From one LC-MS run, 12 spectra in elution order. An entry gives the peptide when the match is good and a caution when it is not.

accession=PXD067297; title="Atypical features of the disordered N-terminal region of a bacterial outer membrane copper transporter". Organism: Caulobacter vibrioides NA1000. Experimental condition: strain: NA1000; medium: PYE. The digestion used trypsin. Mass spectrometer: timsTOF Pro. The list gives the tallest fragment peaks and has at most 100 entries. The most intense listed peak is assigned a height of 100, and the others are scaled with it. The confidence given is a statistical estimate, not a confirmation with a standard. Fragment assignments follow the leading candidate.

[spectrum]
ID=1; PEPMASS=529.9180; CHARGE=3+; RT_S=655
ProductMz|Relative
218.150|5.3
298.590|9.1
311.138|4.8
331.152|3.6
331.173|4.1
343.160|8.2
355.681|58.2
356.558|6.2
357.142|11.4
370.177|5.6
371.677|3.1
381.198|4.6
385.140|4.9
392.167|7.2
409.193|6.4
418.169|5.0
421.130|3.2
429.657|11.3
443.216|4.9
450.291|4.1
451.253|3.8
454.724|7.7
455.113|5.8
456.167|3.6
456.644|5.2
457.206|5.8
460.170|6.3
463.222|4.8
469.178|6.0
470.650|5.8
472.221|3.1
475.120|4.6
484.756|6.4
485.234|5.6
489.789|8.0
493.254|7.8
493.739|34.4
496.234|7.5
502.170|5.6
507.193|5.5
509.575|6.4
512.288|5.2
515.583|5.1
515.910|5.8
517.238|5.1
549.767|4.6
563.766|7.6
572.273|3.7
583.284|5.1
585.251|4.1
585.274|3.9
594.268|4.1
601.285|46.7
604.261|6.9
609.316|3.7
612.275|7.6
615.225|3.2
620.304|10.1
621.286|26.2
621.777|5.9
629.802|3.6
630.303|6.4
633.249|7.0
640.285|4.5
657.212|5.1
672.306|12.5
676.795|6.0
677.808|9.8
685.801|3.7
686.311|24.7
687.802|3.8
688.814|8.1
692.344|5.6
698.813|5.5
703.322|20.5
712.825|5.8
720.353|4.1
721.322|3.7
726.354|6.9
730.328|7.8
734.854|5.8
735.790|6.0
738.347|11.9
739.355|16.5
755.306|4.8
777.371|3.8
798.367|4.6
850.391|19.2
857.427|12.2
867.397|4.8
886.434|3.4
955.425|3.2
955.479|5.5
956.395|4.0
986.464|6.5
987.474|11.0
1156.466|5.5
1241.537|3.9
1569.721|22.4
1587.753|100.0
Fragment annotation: y(2) = 218.150, y(8) = 850.391, y(9) = 987.474, y(11)++ = 629.802, y(13)+++ = 496.234, b(5) = 601.285, b(6) = 738.347, b(10)++ = 563.766, b(11) = 1241.537, b(11)++ = 621.286, b(12)++ = 685.801, b(13)++ = 721.322, y(9)-H2O++ = 485.234, y(13)-H2O++ = 734.854, b(5)-H2O = 583.284, b(6)-H2O = 720.353, b(11)-H2O++ = 612.275, b(12)-H2O++ = 676.795
Candidate: TLDRDHVMSADEAK (0.75) or another sequence or form (0.25)

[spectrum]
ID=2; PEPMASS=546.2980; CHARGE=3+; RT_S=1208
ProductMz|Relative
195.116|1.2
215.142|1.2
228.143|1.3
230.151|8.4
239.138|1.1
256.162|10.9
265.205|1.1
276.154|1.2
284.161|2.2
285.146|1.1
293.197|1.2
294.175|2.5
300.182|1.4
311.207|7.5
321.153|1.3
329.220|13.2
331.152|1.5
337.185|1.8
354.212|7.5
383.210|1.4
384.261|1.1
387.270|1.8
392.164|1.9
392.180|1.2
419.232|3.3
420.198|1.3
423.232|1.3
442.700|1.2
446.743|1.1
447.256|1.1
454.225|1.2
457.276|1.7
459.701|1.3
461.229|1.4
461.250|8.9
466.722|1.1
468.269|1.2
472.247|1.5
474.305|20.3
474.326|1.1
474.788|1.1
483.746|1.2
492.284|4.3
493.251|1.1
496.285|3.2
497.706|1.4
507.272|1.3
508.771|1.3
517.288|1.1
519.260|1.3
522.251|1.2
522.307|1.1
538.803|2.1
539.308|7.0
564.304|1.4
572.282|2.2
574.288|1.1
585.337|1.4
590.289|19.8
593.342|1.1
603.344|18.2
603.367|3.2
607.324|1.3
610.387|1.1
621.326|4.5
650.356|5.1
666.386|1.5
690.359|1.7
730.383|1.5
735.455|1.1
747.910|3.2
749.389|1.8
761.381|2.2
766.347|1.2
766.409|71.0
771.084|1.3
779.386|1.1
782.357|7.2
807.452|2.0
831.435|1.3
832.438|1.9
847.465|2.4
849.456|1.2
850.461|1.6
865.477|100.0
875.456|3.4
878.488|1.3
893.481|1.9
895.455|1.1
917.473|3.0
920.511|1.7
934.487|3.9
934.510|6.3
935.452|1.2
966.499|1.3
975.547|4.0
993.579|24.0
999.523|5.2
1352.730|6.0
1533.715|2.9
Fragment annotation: y(5) = 461.250, y(6) = 590.289, y(9) = 831.435, y(11) = 999.523, y(14) = 1352.730, y(16)++ = 747.910, b(11) = 934.510, y(6)-H2O = 572.282, b(11)-NH3 = 917.473
Candidate: AAAAPK[+57.0215]APAAGLEGATGR (0.35) or another sequence or form (0.65)

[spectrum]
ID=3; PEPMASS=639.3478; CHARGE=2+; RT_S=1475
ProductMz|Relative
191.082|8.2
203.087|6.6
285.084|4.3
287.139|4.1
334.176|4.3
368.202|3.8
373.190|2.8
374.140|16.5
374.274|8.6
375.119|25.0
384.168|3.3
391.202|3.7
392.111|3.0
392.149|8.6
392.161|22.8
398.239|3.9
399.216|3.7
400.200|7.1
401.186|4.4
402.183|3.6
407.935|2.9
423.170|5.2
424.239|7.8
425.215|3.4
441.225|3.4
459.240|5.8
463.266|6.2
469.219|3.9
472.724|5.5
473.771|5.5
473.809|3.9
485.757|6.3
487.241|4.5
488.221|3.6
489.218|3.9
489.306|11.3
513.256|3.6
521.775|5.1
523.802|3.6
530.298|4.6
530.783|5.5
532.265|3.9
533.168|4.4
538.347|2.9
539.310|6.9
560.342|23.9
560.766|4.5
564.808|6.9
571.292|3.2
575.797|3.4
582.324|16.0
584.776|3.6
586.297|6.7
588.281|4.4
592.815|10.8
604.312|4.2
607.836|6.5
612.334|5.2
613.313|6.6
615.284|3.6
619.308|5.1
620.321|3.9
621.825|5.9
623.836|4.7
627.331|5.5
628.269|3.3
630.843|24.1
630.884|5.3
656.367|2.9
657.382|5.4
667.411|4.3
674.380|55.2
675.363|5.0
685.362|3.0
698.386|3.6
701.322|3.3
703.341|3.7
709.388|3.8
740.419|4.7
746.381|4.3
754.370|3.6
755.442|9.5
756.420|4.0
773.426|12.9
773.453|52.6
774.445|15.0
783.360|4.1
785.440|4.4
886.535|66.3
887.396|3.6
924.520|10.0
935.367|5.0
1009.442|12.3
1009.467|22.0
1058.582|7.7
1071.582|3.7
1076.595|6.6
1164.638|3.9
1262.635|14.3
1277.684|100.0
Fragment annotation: y(3) = 374.274, y(4) = 489.306, y(5) = 560.342, y(6) = 674.380, y(7) = 773.453, y(8) = 886.535, y(9) = 1076.595, y(10)++ = 582.324, b(3) = 392.161, b(5) = 604.312, y(6)-H2O = 656.367, y(7)-H2O = 755.442, y(7)-NH3 = 756.420, y(9)-H2O = 1058.582, y(9)-NH3++ = 530.298, b(3)-H2O = 374.140, b(4)-NH3 = 488.221, b(5)-H2O = 586.297, b(6)-NH3 = 701.322, b(8)-NH3 = 887.396, parent-NH3++ = 630.843, parent = 1277.684, LVNA internal = 398.239
Candidate: NSW[+3.9949]LVNADVKK (0.90)
Monoisotopic mass: 1276.6776 Da
Share of listed intensity explained: 51%
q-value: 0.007
Source protein: OmpW family outer membrane cation channel (ompW, A0A0H3C811)
Residues: 171-181
Organism: Caulobacter vibrioides

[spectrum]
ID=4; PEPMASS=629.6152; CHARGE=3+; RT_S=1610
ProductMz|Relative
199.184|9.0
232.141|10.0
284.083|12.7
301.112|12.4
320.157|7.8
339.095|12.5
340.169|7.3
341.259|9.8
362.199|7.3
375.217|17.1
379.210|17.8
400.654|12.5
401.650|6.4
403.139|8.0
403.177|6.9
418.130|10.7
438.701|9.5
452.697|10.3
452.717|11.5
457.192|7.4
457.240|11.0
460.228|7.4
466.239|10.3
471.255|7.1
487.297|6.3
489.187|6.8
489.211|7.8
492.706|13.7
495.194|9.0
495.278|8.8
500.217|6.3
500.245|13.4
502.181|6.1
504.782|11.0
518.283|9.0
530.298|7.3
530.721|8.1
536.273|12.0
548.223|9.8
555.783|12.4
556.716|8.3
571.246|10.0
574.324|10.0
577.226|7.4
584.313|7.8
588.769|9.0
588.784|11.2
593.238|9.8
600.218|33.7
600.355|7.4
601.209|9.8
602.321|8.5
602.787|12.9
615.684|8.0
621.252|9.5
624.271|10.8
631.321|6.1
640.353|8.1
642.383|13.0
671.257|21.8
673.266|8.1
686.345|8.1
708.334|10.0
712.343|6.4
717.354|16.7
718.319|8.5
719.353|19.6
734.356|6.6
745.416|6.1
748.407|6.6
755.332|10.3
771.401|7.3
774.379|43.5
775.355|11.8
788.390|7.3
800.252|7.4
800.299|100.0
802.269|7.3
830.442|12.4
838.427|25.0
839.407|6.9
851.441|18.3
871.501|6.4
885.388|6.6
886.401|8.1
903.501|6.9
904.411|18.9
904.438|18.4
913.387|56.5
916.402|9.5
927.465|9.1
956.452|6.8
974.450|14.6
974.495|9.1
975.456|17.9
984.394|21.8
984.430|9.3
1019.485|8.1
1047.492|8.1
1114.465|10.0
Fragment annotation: y(2) = 232.141, y(5) = 487.297, y(6) = 602.321, y(7) = 717.354, y(8) = 774.379, y(10) = 974.450, y(14)++ = 708.334, b(5) = 600.218, b(6) = 671.257, b(7) = 800.299, b(7)++ = 400.654, b(8) = 913.387, b(8)++ = 457.192, b(9) = 984.430, b(9)++ = 492.706, y(6)-H2O = 584.313, y(9)-NH3 = 886.401, y(10)-H2O = 956.452, b(10)-H2O++ = 548.223, b(11)-NH3++ = 577.226, a(8) = 885.388, GDQ internal = 301.112, y(10) iso1 = 975.456
Candidate: C[+39.9949]RGDQAEIAEGDDIAAGR (0.70) or another sequence or form (0.30)

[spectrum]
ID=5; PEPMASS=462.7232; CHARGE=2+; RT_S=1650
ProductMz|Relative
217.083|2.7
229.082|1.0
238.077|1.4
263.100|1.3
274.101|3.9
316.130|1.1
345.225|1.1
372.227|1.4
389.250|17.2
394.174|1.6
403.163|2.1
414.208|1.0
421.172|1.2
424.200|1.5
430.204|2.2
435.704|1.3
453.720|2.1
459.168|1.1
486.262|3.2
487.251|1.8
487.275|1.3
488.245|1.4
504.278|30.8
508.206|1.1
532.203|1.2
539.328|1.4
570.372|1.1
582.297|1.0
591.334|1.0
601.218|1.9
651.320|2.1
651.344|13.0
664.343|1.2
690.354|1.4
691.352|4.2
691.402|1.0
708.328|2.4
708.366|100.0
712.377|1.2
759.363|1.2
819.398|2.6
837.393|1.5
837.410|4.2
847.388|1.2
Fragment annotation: y(3) = 389.250, y(4) = 504.278, y(5) = 651.344, y(6) = 708.366, y(7) = 837.410, b(2) = 217.083, b(3) = 274.101, b(4) = 421.172, y(3)-NH3 = 372.227, y(4)-H2O = 486.262, y(4)-NH3 = 487.251, y(6)-H2O = 690.354, y(7)-H2O = 819.398, b(4)-H2O = 403.163, parent-H2O++ = 453.720
Candidate: SEGFDTLR (0.99)
Monoisotopic mass: 923.4349 Da
Share of listed intensity explained: 82%
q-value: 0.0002
Source protein: DUF883 domain-containing protein (CCNA_03674, A0A0H3CC69)
Residues: 52-59
Organism: Caulobacter vibrioides
Specificity: one end was not made by the enzyme

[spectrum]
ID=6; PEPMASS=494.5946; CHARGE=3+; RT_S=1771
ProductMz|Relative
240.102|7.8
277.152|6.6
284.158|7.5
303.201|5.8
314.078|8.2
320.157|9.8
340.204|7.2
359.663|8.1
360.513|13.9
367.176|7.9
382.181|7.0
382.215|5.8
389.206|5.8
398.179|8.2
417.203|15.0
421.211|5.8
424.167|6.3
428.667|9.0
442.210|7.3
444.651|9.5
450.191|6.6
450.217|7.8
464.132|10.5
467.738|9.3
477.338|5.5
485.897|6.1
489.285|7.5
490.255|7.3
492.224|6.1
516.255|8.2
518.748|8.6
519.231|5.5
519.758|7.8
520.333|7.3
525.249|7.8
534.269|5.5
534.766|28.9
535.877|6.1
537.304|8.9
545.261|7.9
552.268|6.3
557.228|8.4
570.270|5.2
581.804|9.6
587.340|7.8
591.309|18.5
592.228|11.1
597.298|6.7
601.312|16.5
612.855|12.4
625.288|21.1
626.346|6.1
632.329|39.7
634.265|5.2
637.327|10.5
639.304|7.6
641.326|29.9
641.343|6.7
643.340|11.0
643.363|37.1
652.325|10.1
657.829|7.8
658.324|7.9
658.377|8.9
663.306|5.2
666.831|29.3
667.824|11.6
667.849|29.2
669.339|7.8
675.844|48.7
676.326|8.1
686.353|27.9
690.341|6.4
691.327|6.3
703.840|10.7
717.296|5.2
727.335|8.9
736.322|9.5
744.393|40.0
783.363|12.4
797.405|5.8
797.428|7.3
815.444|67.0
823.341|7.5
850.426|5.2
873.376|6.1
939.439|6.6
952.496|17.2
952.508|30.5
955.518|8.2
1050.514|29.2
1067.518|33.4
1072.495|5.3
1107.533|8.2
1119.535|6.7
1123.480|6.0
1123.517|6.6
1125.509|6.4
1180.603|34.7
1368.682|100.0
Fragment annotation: y(3) = 303.201, y(4) = 489.285, y(6) = 643.363, y(7) = 744.393, y(8) = 815.444, y(9) = 952.496, y(10) = 1067.518, y(10)++ = 534.269, y(11) = 1180.603, y(12)++ = 641.326, y(13) = 1368.682, y(8)-H2O = 797.428, y(10)-NH3 = 1050.514, y(11)-H2O++ = 581.804, y(12)-H2O++ = 632.329, y(13)-H2O++ = 675.844, y(13)-NH3++ = 676.326, b(3)-H2O = 284.158, GPWG internal = 398.179, TGPW internal = 442.210
Candidate: LSTIDHATGPWGVK (0.99)
Monoisotopic mass: 1480.7674 Da
Share of listed intensity explained: 42%
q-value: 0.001
Source protein: Protein QmcA (CCNA_03485, A0A0H3CDE5)
Residues: 141-154
Organism: Caulobacter vibrioides
Specificity: one end was not made by the enzyme

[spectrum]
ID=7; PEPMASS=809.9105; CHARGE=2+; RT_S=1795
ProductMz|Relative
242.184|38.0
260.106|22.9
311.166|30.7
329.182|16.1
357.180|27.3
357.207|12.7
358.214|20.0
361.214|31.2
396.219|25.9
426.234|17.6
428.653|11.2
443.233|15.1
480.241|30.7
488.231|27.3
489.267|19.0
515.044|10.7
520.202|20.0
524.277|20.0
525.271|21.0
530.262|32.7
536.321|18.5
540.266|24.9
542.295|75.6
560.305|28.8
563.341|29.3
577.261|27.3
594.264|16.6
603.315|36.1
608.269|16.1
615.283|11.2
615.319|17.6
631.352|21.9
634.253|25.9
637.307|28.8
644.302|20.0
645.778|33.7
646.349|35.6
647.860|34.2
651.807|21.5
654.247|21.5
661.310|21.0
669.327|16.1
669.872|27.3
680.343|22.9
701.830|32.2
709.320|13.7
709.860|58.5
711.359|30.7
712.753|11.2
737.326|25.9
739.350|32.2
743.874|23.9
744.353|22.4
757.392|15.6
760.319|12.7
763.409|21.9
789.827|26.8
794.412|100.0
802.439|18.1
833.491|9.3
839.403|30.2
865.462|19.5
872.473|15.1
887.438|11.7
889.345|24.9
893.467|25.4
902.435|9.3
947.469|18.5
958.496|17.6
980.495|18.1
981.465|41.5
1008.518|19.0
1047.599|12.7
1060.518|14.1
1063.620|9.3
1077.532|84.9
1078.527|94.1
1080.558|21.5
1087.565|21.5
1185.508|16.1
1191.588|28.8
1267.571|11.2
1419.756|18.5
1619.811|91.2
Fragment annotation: y(3) = 361.214, y(5) = 560.305, y(6) = 631.352, y(7) = 794.412, y(8) = 865.462, y(9) = 980.495, y(10) = 1077.532, y(11) = 1191.588, y(14)++ = 709.860, b(4) = 357.207, b(6) = 542.295, y(10)-NH3 = 1060.518, y(10)-H2O++ = 530.262, y(13)-NH3++ = 651.807, b(6)-H2O = 524.277, b(6)-NH3 = 525.271, y(10) iso1 = 1078.527
Candidate: TVVGANPDAYAQAVSR (0.99)
Monoisotopic mass: 1617.8111 Da
Share of listed intensity explained: 31%
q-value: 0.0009
Source protein: Phosphoserine phosphatase (CCNA_02182, A0A0H3C974)
Residues: 12-27
Organism: Caulobacter vibrioides
Specificity: one end was not made by the enzyme

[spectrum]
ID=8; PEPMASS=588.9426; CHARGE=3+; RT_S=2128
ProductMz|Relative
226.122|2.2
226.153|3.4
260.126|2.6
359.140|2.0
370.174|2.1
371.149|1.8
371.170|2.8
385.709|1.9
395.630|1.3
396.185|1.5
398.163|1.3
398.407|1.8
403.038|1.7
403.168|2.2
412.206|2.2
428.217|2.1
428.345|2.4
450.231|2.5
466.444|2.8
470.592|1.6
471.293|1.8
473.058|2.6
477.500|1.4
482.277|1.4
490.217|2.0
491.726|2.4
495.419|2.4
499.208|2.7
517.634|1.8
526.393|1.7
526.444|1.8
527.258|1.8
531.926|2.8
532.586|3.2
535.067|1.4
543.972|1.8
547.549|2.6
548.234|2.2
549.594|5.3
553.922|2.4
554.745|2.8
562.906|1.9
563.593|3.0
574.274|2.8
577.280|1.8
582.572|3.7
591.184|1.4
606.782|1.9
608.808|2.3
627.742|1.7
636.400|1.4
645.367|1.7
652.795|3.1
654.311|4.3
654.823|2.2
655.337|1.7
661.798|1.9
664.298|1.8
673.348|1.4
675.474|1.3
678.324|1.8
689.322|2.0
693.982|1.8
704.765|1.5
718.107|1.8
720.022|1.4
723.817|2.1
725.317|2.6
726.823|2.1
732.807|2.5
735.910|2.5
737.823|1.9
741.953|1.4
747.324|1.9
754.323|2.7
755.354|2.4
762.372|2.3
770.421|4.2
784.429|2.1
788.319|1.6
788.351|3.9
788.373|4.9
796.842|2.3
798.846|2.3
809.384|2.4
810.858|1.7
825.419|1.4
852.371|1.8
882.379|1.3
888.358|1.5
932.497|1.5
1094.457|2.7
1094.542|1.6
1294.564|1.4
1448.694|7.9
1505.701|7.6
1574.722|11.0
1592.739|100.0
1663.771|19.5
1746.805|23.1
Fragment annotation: none
Candidate: no confident match

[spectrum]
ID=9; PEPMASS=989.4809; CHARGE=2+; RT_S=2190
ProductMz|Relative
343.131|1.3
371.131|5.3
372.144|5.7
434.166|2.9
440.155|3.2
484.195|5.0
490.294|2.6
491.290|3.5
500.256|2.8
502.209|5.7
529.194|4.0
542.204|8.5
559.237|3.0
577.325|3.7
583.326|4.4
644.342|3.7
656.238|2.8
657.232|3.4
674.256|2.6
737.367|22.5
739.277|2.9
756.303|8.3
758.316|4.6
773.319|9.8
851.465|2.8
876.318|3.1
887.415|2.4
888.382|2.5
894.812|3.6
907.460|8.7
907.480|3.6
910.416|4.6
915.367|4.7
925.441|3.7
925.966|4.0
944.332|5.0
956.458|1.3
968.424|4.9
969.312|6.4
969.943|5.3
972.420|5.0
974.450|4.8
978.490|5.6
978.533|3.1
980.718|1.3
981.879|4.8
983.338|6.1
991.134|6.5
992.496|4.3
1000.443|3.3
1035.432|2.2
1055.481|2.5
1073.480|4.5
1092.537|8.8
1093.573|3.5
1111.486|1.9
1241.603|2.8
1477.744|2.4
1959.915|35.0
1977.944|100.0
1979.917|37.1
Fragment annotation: y(4) = 490.294, y(5) = 577.325, y(8) = 907.460, y(9) = 978.490, y(10) = 1092.537, y(17)++ = 925.441, b(4) = 502.209, b(6) = 674.256, b(7) = 773.319, b(9) = 1000.443, y(12)-NH3++ = 644.342, b(3)-NH3 = 371.131, b(4)-H2O = 484.195, b(5)-NH3 = 542.204, b(6)-H2O = 656.238, b(6)-NH3 = 657.232, b(11)-NH3 = 1111.486, parent = 1977.944
Candidate: QC[+57.0215]VNGDVLNAGIC[+57.0215]STITR (0.99)
Monoisotopic mass: 1976.9408 Da
Share of listed intensity explained: 43%
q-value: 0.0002
Source protein: TonB-dependent outer membrane receptor ChvT (chvT, A0A0H3CCA6)
Residues: 874-891
Organism: Caulobacter vibrioides
Specificity: one end was not made by the enzyme

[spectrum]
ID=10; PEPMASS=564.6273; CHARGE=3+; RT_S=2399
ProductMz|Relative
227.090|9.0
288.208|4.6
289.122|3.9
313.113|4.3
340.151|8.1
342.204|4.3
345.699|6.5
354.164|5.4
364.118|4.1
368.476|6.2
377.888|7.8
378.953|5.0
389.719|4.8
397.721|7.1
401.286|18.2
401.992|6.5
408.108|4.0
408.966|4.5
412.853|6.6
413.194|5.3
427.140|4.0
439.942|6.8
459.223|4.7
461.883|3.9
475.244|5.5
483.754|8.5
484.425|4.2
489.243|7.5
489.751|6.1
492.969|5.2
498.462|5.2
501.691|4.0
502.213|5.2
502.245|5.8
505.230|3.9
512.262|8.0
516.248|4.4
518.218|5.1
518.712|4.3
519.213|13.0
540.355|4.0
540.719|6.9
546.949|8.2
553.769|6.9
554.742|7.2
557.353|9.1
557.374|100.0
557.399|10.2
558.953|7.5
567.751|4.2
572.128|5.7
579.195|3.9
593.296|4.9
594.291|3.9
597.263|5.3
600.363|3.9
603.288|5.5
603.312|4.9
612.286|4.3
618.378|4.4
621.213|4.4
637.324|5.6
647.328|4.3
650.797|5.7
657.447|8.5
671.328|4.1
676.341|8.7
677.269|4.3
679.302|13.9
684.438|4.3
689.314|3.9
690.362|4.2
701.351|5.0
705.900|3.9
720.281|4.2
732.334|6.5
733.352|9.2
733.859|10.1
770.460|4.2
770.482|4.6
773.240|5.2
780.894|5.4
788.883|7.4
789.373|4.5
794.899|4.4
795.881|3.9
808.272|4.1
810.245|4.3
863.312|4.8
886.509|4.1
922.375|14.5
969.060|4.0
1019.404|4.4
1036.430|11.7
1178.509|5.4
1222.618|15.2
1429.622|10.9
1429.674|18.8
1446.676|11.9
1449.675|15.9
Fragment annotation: y(2) = 288.208, y(3) = 401.286, y(5) = 557.374, y(7) = 770.482, y(9)++ = 483.754, y(12) = 1222.618, y(14)++ = 733.352, b(3) = 342.204, b(9) = 922.375, b(10) = 1036.430, y(5)-NH3 = 540.355, y(9)-NH3++ = 475.244, y(12)-NH3++ = 603.288, y(15)-H2O++ = 780.894, b(6)-H2O = 637.324, b(10)-NH3 = 1019.404, parent-NH3+++ = 558.953, y(14)++ iso1 = 733.859
Candidate: LLDQGQAGDNVGVLLR with an aluminium ion in place of three protons (+23.958 Da); the site is not settled (0.90)
Source protein: Elongation factor Tu (tufA, Q99QM0)
Residues: 267-282
Organism: Caulobacter vibrioides

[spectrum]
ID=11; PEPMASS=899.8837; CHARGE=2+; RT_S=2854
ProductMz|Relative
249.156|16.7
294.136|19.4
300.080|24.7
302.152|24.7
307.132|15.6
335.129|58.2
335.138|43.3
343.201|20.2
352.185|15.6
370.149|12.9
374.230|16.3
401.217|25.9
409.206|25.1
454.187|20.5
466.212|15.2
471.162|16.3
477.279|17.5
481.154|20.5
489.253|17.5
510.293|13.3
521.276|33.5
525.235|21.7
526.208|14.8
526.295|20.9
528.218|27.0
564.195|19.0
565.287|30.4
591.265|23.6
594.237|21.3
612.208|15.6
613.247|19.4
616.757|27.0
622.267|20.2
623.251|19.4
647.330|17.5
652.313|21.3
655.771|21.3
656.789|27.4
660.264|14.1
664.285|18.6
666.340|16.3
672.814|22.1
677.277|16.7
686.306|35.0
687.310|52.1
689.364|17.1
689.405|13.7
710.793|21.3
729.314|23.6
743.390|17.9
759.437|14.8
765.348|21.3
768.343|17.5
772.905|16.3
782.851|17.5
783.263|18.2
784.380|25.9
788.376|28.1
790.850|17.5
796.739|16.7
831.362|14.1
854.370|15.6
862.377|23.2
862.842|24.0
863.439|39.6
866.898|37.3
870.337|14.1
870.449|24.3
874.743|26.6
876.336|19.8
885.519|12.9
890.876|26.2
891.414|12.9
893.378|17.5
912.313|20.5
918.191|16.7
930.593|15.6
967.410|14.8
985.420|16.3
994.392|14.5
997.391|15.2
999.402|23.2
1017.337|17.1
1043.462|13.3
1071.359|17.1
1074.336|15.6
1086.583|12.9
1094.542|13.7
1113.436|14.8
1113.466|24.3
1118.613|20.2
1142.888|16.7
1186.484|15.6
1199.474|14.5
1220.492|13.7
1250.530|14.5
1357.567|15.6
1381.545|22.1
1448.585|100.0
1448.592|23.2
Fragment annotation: y(3) = 352.185, y(4) = 409.206, y(6) = 686.306, b(3) = 302.152, b(4) = 401.217, b(10) = 1113.466, y(12)-NH3 = 1381.545, b(9)-H2O = 994.392, parent-H2O++ = 890.876
Candidate: GFPVYSDDMTYNGLYG (0.55) or another sequence or form (0.45)

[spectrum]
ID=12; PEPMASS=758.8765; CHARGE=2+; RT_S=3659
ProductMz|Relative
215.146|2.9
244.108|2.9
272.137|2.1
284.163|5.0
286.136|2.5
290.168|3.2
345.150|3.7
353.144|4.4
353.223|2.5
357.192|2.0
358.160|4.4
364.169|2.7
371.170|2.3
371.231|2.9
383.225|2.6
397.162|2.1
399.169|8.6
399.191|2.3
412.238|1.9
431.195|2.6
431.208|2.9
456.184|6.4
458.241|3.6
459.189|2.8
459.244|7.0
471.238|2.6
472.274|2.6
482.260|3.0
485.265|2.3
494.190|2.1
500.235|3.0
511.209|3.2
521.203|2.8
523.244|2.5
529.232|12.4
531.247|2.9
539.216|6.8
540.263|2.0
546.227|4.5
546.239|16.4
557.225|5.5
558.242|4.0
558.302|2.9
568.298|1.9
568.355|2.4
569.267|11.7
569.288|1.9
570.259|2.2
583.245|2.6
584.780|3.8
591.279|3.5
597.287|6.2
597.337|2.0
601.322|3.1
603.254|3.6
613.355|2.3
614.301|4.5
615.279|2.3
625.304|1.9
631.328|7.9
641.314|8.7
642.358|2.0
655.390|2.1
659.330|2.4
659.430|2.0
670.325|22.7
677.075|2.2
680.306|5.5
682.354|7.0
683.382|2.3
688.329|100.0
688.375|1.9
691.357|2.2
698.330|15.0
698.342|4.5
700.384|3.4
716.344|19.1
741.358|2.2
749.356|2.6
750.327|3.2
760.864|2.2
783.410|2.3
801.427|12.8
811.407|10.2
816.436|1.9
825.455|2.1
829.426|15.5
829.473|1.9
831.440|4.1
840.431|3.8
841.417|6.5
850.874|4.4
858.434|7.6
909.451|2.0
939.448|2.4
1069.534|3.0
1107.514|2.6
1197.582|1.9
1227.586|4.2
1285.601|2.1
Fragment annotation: y(3) = 290.168, y(5) = 591.279, y(6) = 688.329, y(7) = 801.427, y(8) = 858.434, b(4) = 431.208, b(5) = 546.239, b(6) = 659.330, b(7) = 716.344, b(8) = 829.426, b(11) = 1227.586, y(4)-H2O = 458.241, y(6)-H2O = 670.325, y(7)-H2O = 783.410, y(8)-H2O = 840.431, y(11)-H2O = 1197.582, b(3)-H2O = 284.163, b(6)-H2O = 641.314, b(7)-H2O = 698.330, b(8)-H2O = 811.407, a(6) = 631.328, WG internal = 244.108, LED internal = 358.160, PDWG internal = 456.184
Candidate: TSLEDLGLPDWGTL (0.99)
Monoisotopic mass: 1515.7457 Da
Share of listed intensity explained: 53%
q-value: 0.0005
Source protein: TonB-dependent receptor (CCNA_02910, A0A0H3CBS1)
Residues: 818-831
Organism: Caulobacter vibrioides
Specificity: one end was not made by the enzyme